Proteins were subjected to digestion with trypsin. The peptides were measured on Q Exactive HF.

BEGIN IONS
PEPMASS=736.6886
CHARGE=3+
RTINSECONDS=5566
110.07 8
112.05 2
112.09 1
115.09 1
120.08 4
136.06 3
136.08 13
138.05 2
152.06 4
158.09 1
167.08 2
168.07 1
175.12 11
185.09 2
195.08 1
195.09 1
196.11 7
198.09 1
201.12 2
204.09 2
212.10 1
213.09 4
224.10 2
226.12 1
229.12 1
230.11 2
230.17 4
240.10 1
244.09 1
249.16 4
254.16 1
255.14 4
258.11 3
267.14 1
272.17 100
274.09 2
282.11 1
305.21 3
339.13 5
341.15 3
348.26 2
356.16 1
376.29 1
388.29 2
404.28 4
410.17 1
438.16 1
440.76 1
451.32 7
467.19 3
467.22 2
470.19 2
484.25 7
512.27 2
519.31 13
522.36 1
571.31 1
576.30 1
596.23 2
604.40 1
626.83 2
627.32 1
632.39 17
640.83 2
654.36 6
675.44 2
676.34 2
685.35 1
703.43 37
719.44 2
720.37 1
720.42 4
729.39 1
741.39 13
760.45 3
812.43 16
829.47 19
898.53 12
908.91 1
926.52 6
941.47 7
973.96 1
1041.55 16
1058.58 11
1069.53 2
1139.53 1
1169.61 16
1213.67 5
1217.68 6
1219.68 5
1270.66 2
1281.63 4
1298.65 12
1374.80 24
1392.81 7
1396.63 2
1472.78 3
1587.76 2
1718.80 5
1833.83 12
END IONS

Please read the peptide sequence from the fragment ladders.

The precursor appears at m/z 736.6886 with charge 3+; its neutral mass is 2207.044 Da.

y series read C-terminus first; origin at water plus a proton (19.018):
y1 175.12: +156.10 = R
y2 272.17: +97.05 = P
y4 484.25: +212.08 = a gap consistent with D + P
y6 654.36: +170.11 = a gap consistent with A + V, or G + L/I
y7 741.39: +87.03 = S
y8 812.43: +71.04 = A
y9 941.47: +129.04 = E
y10 1069.53: +128.06 = Q
Step from the last y ion to MH+: 1138.52 = an unassigned stretch

Beginning at a proton (1.007), read the b ions from the N-terminus:
b1 404.28: +403.27 = V with the terminal +304.21
b2 519.31: +115.03 = D
b3 632.39: +113.08 = L/I
b4 703.43: +71.04 = A
b5 760.45: +57.02 = G
b 1139.53: +379.08 = an unassigned stretch
b 1396.63: +257.10 = a gap consistent with A + W, or C(+57.02) + P, or E + Q

These singly charged ions give only part of the sequence: [+304.2071]-VDLAG[gap 379.08]QEAS[gap 170.11][gap 212.08]PR. L stands for leucine or isoleucine, which have the same mass.

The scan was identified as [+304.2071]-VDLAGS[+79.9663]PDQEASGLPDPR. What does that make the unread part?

S[+79.9663]PD weighs 379.078, for the gap of 379.08.
GL weighs 170.106, for the gap of 170.11.
PD weighs 212.080, for the gap of 212.08.
Whole peptide: calculated 2207.043 Da, measured 2207.044.

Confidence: 99%
Peak identities: 272.17 (y2), 703.43 (b4), 829.47 (b6-H3PO4), 632.39 (b3), 1041.55 (b8-H3PO4), 1169.61 (b9-H3PO4), 812.43 (y8), 741.39 (y7), 519.31 (b2), 1298.65 (b10-H3PO4), 175.12 (y1), 941.47 (y9), 484.25 (y4), 654.36 (y6), 926.52 (b7-H3PO4), 404.28 (b1), 255.14 (y2-NH3), 213.09 (int PD), 341.15 (int PDQ), 258.11 (int QE), 760.45 (b5), 305.21 (tag ion), 185.09 (int PD-CO), 230.11 (int QE-CO), 467.22 (y4-NH3), 470.19 (int PDQE), 201.12 (int DL-CO), 1396.63 (b10), 1069.53 (y10), 675.44 (a4), 254.16 (y2-H2O), 240.10 (int QE-H2O), 1139.53 (b8), 158.09 (y1-NH3), 112.09 (Imm-R-NH3), 244.09 (int DQ), 604.40 (a3), 376.29 (a1), 229.12 (int DL)